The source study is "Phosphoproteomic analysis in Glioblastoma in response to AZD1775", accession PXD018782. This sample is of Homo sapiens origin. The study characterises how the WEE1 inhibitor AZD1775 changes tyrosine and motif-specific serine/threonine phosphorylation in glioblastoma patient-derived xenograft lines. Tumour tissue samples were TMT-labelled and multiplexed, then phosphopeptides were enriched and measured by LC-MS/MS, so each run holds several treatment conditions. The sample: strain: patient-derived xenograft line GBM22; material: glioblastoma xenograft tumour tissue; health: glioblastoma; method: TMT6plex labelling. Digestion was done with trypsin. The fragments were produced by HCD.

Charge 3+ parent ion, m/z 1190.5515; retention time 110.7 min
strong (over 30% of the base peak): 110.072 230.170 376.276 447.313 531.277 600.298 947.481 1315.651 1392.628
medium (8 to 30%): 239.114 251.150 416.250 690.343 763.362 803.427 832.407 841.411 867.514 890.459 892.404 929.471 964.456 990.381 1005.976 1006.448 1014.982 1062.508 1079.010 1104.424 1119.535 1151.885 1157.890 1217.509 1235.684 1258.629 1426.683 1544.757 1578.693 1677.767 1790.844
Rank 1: [TMT6plex]-WDS[Phospho]YENLSADGEVLHTQGPVDGSLY[Phospho]AK[TMT6plex] - confident
Theoretical neutral mass: 3568.6206 Da
Precursor mass error: +3.4 ppm
Bond coverage: 16 of 26
From protein: Tensin-3 (TNS3, Q68CZ2)
Residues: 330-356
Organism: Homo sapiens
Neutral mass: 3568.633 Da
Explained peaks:
mz,ion
110.072,imm(H)
230.170,cleaved tag
239.114,int. HT
251.150,int. LH
376.276,y1
416.250,b1
447.313,y2
531.277,b2
600.298,b3-H3PO4
690.343,y3
763.362,b4-H3PO4
803.427,y4
832.407,y13-H2O(2+)
841.411,y13(2+)
890.459,y5
892.404,b5-H3PO4
929.471,y6-H2O
947.481,y6
964.456,b15-H3PO4(2+)
990.381,b5
1006.448,b6-H3PO4
1014.982,b16-H3PO4(2+)
1062.508,y7
1079.010,b17-H3PO4(2+)
1104.424,b6
1119.535,b7-H3PO4
1157.890,prec-H3PO4(3+)
1217.509,b7
1258.629,y9
1315.651,y10
1392.628,b10-H3PO4
1426.683,y11-NH3
1544.757,y12
1578.693,b12-H3PO4
1677.767,b13-H3PO4
1790.844,b14-H3PO4